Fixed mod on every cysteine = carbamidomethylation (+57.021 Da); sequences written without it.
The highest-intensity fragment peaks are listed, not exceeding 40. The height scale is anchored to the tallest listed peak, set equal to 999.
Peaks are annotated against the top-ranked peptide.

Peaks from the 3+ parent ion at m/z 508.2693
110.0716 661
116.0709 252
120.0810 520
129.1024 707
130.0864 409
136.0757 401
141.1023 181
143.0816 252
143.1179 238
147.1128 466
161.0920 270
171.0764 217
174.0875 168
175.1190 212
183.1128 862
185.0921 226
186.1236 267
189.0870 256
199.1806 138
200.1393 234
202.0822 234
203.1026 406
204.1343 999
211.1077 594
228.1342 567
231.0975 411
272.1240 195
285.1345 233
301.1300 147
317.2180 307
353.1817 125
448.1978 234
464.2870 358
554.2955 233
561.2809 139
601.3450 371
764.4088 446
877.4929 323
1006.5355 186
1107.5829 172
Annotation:
mz,ion
110.0716,imm(H)
120.0810,imm(F)
129.1024,y1-H2O
130.0864,y1-NH3
136.0757,imm(Y)
147.1128,y1
161.0920,internal ST-CO
171.0764,internal ST-H2O
174.0875,internal NS-CO
185.0921,internal TT-H2O
186.1236,y2-H2O
189.0870,internal ST
200.1393,a2
202.0822,internal NS
203.1026,internal TT
204.1343,y2
211.1077,b2-NH3
228.1342,b2
231.0975,internal TE
285.1345,internal HF
301.1300,internal YH
317.2180,y3
448.1978,internal YHF
464.2870,y4
554.2955,y9++
561.2809,internal LYHF
601.3450,y5
764.4088,y6
877.4929,y7
1006.5355,y8
1107.5829,y9
Candidate: LNSTTELYHFIGK (confidence 99%)
Modifications: none
Elemental formula: C70H107N17O21
Calculated monoisotopic mass: 1521.7827 Da
Matched intensity: 82%
Backbone bonds with an ion: 10 of 12
Source protein: Methionine--tRNA ligase (metG, B6EIY5)
Organism: Aliivibrio salmonicida
Stretches of unproven order: L1-N2, S3-T4

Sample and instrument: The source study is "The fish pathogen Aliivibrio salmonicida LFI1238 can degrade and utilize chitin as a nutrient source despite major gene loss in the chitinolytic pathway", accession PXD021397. organism=Aliivibrio salmonicida LFI1238. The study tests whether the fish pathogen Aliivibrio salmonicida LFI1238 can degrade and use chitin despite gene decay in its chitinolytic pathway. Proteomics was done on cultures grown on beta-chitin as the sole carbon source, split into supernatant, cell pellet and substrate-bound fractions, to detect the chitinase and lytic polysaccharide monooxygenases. Cultures in minimal medium with 1% beta-chitin harvested at mid-exponential phase; supernatant, pellet and chitin-bound fractions; BugBuster lysis, TCA precipitation, short SDS-gel cleanup, in-gel trypsin digestion, C18 ZipTip; label-free LC-MS/MS on Q Exactive. enzyme=trypsin. The instrument in this experiment was Q Exactive; ions were fragmented by HCD.